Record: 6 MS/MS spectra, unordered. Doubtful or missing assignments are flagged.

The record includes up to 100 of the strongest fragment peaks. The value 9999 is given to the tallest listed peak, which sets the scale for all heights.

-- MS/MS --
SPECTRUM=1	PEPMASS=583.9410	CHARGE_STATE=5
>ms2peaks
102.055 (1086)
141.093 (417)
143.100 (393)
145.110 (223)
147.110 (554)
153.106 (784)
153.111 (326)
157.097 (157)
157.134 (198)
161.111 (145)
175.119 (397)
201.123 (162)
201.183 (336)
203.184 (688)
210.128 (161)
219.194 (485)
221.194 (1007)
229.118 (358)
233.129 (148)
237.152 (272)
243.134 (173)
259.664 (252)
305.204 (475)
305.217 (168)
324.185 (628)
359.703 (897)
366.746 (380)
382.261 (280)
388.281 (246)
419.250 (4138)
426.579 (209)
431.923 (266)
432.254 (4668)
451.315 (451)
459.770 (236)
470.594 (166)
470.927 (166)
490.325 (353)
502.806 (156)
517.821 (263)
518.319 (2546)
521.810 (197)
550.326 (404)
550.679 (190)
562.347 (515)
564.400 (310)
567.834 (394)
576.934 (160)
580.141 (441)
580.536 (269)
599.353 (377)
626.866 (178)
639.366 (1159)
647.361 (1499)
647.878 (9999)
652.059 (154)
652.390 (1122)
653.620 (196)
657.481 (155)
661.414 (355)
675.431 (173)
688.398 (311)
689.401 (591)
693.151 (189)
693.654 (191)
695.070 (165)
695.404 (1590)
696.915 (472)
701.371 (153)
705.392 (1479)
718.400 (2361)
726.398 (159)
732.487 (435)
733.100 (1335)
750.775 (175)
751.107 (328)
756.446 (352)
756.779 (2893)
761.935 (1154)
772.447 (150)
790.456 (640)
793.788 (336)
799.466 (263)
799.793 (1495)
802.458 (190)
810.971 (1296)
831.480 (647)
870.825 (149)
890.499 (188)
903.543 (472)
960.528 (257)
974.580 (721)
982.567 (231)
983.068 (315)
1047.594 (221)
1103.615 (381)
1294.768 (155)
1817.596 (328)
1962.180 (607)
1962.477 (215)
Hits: {"(itraq8)-NVEALEK(itraq8)LDPYAAEK(itraq8)RR with an M+1 precursor": "high, 99%"}
Annotated peaks: 647.878 is y8^2, 432.254 is y8^3, 419.250 is b1, 756.779 is y14^3, 518.319 is b2, 718.400 is b4, 695.404 is y12^3, 647.361 is b3, 799.793 is y15^3, 705.392 is y9^2, 733.100 is y13^3, 810.971 is b9^2, 639.366 is y8-NH3^2, 761.935 is y10^2, 652.390 is y11^3, 102.055 is Imm-E, 831.480 is b5, 790.456 is internal-EK(itraq8)LD, 562.347 is internal-EK(itraq8), 696.915 is b7^2, 580.141 is parent-H2O^5, 175.119 is y1, 599.353 is y7^2, 229.118 is internal-VE, 661.414 is internal-K(itraq8)LD, 490.325 is a2, 688.398 is b7-NH3^2, 382.261 is y3^2, 517.821 is y6^2, 960.528 is b6, 802.458 is b9-NH3^2, 243.134 is internal-LE, 675.431 is internal-LEK(itraq8), 470.927 is y9^3 M+1, 470.594 is y9^3, 201.123 is internal-VE-CO, 701.371 is b4-NH3

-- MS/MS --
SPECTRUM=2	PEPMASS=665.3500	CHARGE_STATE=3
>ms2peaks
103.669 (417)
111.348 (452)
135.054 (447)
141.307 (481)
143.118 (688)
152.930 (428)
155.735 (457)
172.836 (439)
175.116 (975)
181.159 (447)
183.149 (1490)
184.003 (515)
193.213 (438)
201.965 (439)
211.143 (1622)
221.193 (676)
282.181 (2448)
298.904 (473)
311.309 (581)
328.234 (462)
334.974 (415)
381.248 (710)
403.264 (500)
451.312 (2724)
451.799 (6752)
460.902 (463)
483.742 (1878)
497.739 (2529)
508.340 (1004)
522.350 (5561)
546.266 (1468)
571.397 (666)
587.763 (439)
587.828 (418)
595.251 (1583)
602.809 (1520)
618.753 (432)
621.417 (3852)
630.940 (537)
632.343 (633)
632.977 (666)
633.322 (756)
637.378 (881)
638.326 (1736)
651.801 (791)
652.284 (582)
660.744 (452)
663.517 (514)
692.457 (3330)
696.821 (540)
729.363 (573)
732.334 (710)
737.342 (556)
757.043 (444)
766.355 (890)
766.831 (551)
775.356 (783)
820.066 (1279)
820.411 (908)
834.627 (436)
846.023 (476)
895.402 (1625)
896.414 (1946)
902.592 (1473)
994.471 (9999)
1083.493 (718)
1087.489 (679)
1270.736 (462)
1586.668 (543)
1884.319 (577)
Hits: {"(itraq8)-DGDS(ph)FSVPLAVAK(itraq8)": "medium, 65%", "(itraq8)-DGDSFS(ph)VPLAVAK(itraq8)": "very low, 35%"}
These differ only in where the modification sits.
Annotated peaks, taking the likeliest candidate: 994.471 is b7-H3PO4, 451.799 is y6^2, 522.350 is y2, 621.417 is y3, 692.457 is y4, 451.312 is y1, 282.181 is internal-PLA, 895.402 is b6-H3PO4, 211.143 is internal-PL, 183.149 is internal-PL-CO, 902.592 is y6, 381.248 is internal-VPLA, 403.264 is y5^2

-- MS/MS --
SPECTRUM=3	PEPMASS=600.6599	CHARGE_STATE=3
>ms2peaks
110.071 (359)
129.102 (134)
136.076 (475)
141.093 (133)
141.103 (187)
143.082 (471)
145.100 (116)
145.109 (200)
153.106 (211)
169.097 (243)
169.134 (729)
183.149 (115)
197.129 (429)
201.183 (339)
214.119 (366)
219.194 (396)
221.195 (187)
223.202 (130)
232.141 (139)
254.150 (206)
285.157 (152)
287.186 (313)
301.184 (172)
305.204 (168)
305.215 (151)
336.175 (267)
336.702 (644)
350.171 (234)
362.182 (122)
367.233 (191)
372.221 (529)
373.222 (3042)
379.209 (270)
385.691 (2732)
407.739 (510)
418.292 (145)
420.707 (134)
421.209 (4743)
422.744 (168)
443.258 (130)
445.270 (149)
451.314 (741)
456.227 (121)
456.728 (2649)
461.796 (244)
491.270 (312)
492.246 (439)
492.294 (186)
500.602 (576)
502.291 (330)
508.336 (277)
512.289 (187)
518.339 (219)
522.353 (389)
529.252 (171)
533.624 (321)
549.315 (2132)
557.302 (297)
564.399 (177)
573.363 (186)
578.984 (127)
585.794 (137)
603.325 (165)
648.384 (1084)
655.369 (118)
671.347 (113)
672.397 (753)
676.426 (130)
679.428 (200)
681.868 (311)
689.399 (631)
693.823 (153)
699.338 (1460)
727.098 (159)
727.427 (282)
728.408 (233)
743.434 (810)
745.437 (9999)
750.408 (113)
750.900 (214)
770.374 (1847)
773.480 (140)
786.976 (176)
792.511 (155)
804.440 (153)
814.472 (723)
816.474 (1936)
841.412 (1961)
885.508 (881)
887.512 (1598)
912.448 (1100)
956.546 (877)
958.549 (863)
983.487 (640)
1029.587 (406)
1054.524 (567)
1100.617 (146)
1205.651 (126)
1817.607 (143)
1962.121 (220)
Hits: {"(itraq8)-S(ph)AGVAAAAAPVGLFGR with an M+1 precursor": "high, 99%"}
Annotated peaks: 745.437 is y7, 373.222 is y7^2, 549.315 is y5, 841.412 is b6, 816.474 is y8, 770.374 is b5, 887.512 is y9, 699.338 is b4, 912.448 is b7, 648.384 is y6, 885.508 is b8-H3PO4, 956.546 is b9-H3PO4, 958.549 is y10, 743.434 is b6-H3PO4, 672.397 is b5-H3PO4, 169.134 is internal-PV-CO, 814.472 is b7-H3PO4, 983.487 is b8, 1054.524 is b9, 143.082 is internal-AA, 197.129 is internal-PV, 1029.587 is y11, 214.119 is internal-AAA, 502.291 is b3-H3PO4, 379.209 is y3, 169.097 is internal-AP, 728.408 is y7-NH3, 254.150 is internal-PVG, 367.233 is internal-PVGL, 141.103 is internal-AP-CO, 492.294 is y4, 285.157 is internal-AAAA, 305.215 is tag ion, 445.270 is b2-H3PO4, 1100.617 is y12, 232.141 is y2, 443.258 is y15^3, 362.182 is y3-NH3, 671.347 is a4

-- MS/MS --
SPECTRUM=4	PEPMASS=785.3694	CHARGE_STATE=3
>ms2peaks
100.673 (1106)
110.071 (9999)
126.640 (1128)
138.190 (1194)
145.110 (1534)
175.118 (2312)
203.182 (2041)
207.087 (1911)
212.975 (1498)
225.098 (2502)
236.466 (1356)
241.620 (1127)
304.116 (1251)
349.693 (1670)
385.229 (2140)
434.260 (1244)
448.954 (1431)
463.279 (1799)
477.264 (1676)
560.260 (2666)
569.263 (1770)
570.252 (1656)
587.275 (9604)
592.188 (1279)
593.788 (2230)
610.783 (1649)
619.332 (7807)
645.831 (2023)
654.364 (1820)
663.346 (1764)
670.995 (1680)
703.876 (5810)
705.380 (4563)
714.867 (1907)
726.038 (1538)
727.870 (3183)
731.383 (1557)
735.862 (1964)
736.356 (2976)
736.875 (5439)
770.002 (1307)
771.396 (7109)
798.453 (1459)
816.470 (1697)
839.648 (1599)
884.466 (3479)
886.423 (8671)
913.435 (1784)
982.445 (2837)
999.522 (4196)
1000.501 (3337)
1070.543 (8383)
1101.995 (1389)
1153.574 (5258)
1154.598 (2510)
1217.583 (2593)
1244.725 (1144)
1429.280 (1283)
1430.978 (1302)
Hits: {"(itraq8)-SASS(ph)PVSHM(ox)AIDALPEEGR": "medium, 70%", "(itraq8)-SAS(ph)SPVSHM(ox)AIDALPEEGR": "very low, 25%"}
These differ only in where the modification sits.
Annotated peaks, taking the likeliest candidate: 110.071 is Imm-H, 587.275 is y5, 886.423 is y8, 1070.543 is y10, 619.332 is b4-H3PO4, 771.396 is y7, 1153.574 is y11-CH4SO, 982.445 is b7-H2O, 560.260 is b8-H2O^2, 1217.583 is y11, 225.098 is internal-SH, 175.118 is y1, 593.788 is b9-H3PO4^2, 207.087 is internal-SH-H2O, 463.279 is b2, 913.435 is b6, 569.263 is b8^2, 570.252 is y5-NH3

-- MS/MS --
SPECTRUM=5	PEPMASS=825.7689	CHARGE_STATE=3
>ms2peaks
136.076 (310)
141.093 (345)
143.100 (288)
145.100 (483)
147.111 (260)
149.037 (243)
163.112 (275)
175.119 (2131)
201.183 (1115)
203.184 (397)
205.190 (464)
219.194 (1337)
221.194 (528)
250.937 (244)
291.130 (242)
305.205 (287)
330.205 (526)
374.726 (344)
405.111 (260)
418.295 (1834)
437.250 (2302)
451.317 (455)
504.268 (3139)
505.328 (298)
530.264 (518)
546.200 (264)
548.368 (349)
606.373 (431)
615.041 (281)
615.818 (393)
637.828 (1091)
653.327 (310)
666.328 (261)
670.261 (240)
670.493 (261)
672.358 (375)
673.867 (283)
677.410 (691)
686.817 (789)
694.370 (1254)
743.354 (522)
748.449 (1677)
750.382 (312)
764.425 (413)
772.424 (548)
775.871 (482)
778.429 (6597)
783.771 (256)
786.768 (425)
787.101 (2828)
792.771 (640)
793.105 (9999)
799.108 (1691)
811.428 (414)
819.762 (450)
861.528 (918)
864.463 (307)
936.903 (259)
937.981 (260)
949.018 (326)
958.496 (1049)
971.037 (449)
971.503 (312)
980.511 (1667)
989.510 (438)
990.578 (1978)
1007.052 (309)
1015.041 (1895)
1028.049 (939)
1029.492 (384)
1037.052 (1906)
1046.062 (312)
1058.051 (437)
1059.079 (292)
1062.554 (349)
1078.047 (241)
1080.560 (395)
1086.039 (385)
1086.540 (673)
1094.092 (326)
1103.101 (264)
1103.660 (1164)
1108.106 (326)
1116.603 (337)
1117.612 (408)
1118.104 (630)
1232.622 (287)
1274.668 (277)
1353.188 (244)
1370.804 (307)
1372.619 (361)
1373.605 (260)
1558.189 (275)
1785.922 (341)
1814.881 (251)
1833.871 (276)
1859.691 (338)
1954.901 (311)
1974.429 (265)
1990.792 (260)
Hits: {"(itraq8)-LSTAAIELPTS(ph)PTRTDYVR": "fairly high, 90%", "(itraq8)-LSTAAIELPT(ph)SPTRTDYVR": "very low, 5%"}
These differ only in where the modification sits.
Annotated peaks, taking the likeliest candidate: 793.105 is parent-H3PO4^3, 504.268 is y8^2, 437.250 is y3, 175.119 is y1, 990.578 is b7, 418.295 is b1, 748.449 is b5, 980.511 is y18-H3PO4^2, 694.370 is y12-H3PO4^2, 1103.660 is b8, 637.828 is y11-H3PO4^2, 861.528 is b6, 686.817 is y11^2, 677.410 is b4, 743.354 is y12^2, 819.762 is parent-H2O^3, 971.037 is b16-H3PO4^2, 989.510 is y8-H2O, 606.373 is b3, 1029.492 is y18^2, 1372.619 is y11, 136.076 is Imm-Y, 653.327 is y5, 1370.804 is b11-H3PO4, 505.328 is b2, 1274.668 is y11-H3PO4, 1373.605 is y11 M+1

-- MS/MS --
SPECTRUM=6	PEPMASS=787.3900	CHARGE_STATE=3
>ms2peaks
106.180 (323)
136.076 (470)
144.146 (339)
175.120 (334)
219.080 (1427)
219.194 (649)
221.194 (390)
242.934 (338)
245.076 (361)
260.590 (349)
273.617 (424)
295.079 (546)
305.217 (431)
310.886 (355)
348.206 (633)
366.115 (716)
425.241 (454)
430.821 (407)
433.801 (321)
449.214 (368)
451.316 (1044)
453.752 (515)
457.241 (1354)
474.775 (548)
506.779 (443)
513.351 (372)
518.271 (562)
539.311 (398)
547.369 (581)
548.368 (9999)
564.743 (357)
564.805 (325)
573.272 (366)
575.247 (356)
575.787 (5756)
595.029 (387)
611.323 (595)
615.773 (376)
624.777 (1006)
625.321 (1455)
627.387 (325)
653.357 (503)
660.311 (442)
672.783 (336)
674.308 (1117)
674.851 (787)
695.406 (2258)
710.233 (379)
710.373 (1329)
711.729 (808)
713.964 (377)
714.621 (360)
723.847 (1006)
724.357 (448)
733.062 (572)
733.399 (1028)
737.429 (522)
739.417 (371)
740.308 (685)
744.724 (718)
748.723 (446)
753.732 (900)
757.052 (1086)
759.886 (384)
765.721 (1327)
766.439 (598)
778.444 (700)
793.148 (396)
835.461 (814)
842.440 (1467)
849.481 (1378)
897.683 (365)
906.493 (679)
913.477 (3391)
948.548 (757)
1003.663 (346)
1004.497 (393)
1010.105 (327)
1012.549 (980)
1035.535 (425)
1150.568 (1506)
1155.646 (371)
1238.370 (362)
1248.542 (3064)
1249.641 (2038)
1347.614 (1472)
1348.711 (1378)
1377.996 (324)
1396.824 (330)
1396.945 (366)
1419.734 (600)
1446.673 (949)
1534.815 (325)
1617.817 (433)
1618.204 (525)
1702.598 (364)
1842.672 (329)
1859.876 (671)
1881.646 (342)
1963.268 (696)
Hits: {"(itraq8)-SFNLS(ph)AEDVVAM(ox)M(ox)PK(itraq8) with an M+1 precursor": "high, 99%"}
Annotated peaks: 548.368 is y2, 913.477 is y5, 1248.542 is b8, 695.406 is y3, 1249.641 is b9-H3PO4, 1150.568 is b8-H3PO4, 1347.614 is b9, 842.440 is y4, 219.080 is internal-AM(ox), 849.481 is y5-CH4SO, 1348.711 is b10-H3PO4, 457.241 is y5^2, 765.721 is parent-CH4SO^3, 451.316 is y1, 1012.549 is y6, 1446.673 is b10, 835.461 is b5-H3PO4, 948.548 is y6-CH4SO, 366.115 is internal-AM(ox)M(ox), 778.444 is y4-CH4SO, 906.493 is b6-H3PO4, 348.206 is y3^2, 1419.734 is b11-H3PO4, 766.439 is b4, 474.775 is y6-CH4SO^2, 295.079 is internal-M(ox)M(ox), 653.357 is b3, 425.241 is y5-CH4SO^2, 506.779 is y6^2, 305.217 is tag ion, 1035.535 is b7-H3PO4, 539.311 is b2, 245.076 is internal-ED

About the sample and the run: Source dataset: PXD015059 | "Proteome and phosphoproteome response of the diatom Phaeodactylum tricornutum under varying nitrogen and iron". Organism: Phaeodactylum tricornutum. Source instrument: LTQ Orbitrap Velos.